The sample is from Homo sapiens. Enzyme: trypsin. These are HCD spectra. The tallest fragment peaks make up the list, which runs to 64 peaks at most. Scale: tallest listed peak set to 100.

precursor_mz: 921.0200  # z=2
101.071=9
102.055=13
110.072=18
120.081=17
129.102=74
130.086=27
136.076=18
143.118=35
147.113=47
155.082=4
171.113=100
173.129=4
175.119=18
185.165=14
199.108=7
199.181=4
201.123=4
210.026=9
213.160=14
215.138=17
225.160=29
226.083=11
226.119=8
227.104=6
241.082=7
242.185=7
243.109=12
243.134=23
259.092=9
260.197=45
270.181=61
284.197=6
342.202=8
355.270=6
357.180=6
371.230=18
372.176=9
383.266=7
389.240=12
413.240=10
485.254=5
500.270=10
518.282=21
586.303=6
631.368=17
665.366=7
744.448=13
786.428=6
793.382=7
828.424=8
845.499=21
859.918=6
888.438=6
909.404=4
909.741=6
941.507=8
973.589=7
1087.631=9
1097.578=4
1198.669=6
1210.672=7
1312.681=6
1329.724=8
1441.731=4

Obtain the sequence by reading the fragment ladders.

With a charge of 2+, the precursor at m/z 921.0200 amounts to 1840.025 Da as a neutral molecule.

y ladder, starting at 19.018 for water plus a proton, read from the C-terminus:
y1 147.113: +128.095 = K
y2 260.197: +113.084 = L/I
y3 389.240: +129.043 = E
y4 518.282: +129.042 = E
y5 631.368: +113.086 = L/I
y6 744.448: +113.080 = L/I
y7 845.499: +101.051 = T
y8 973.589: +128.090 = K
y9 1087.631: +114.042 = N
y11 1329.724: +242.093 = a gap (could be N + Q, in either order)
Whole peptide (MH+) minus the last y ion: 511.31 = a stretch that the mass alone does not identify

Reading from the N-terminal end, the b series starts at a proton (1.007):
b2 171.113: +170.106 = a gap (could be A + V, or G + L/I, in either order)
b3 270.181: +99.068 = V
b4 383.266: +113.085 = L/I
b? 1097.578: +714.312 = a stretch that the mass alone does not identify
b? 1210.672: +113.094 = L/I

Given the precursor mass, the b ion at 383.266 and the y ion at 1329.724 break bonds that are 129.05 apart: E

So far the sequence reads {170.106}VLE{242.093}NKTLLEELK, with masses in place of the unread parts. L = Leu or Ile.

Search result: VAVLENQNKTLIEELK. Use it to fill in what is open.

VA weighs 170.106, for the gap of 170.106.
NQ weighs 242.102, for the gap of 242.093.
Calculated mass 1840.031 Da; observed 1840.025 Da.

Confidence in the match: very strong
Labelled peaks: {"Q immonium": 101.07, "E immonium": 102.06, "y1-H2O": 129.10, "y1-NH3": 130.09, "a2": 143.12, "y1": 147.11, "b2": 171.11, "int. VL-CO": 185.17, "int. VL": 213.16, "int. TL": 215.14, "int. EE-H2O": 241.08, "a3": 242.19, "int. NQ": 243.11, "int. LE": 243.13, "int. EE": 259.09, "y2": 260.20, "b3": 270.18, "int. AVL": 284.20, "int. VLE": 342.20, "a4": 355.27, "y3-H2O": 371.23, "int. IEE": 372.18, "b4": 383.27, "y3": 389.24, "int. AVLE": 413.24, "y4-H2O": 500.27, "y4": 518.28, "y5": 631.37, "y11++": 665.37, "y6": 744.45, "y13++": 786.43, "y7": 845.50, "y8": 973.59, "y9": 1087.63, "b10": 1097.58, "y10-NH3": 1198.67, "b11": 1210.67, "y11": 1329.72, "y12-NH3": 1441.73}